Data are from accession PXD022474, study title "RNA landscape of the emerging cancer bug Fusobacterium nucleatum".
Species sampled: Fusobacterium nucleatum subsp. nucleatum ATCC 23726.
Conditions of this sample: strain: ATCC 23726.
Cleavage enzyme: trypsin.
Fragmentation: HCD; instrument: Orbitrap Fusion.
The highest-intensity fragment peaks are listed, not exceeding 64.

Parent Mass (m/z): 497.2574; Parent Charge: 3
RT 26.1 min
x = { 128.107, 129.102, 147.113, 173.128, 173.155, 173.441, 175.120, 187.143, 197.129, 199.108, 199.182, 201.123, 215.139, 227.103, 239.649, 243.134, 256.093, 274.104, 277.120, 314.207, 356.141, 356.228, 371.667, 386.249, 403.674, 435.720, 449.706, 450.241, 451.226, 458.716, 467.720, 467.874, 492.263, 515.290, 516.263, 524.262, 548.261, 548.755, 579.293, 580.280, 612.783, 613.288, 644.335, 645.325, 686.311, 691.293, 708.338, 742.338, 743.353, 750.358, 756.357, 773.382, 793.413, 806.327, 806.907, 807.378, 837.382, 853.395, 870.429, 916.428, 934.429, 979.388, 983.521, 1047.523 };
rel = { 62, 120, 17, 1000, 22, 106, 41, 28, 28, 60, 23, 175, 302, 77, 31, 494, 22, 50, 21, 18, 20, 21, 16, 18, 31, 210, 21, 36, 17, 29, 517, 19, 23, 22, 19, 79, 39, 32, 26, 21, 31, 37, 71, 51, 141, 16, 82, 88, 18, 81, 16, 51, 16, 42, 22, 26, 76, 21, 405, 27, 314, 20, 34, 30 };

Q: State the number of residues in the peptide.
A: 12 amino acid residues.

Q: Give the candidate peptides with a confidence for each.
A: SILEIPEEEM[Oxidation]RK
Match probability: 99%

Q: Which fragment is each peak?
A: y(1)-H2O (129.102), y(1) (147.113), a(2) (173.128), internal PE-CO (199.108), b(2) (201.123), internal LE-CO (215.139), internal PE (227.103), internal LE (243.134), b(3) (314.207), y(3)-CH4SO (386.249), y(7)-CH4SO(2+) (435.720), y(7)-H2O(2+) (458.716), y(7)(2+) (467.720), y(8)-CH4SO(2+) (492.263), y(8)(2+) (524.262), y(4) (579.293), y(5)-CH4SO (644.335), y(10)(2+) (645.325), y(5) (708.338), y(6)-CH4SO (773.382), y(6) (837.382), y(7)-CH4SO (870.429), y(7)-H2O (916.428), y(7) (934.429), y(8)-CH4SO (983.521), y(8) (1047.523)

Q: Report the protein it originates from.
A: ABC transporter, ATP-binding protein (oppD2, D5RBV0), residues 78 to 89.

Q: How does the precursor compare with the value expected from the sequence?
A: A theoretical m/z of 497.2571 puts the error at +0.7 ppm.

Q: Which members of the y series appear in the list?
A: y1, y4, y5, y6, y7, y8 and y10.

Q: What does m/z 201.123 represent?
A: Ion b(2) is the peak at m/z 201.123: the first 2 residues (SI), charge 1+.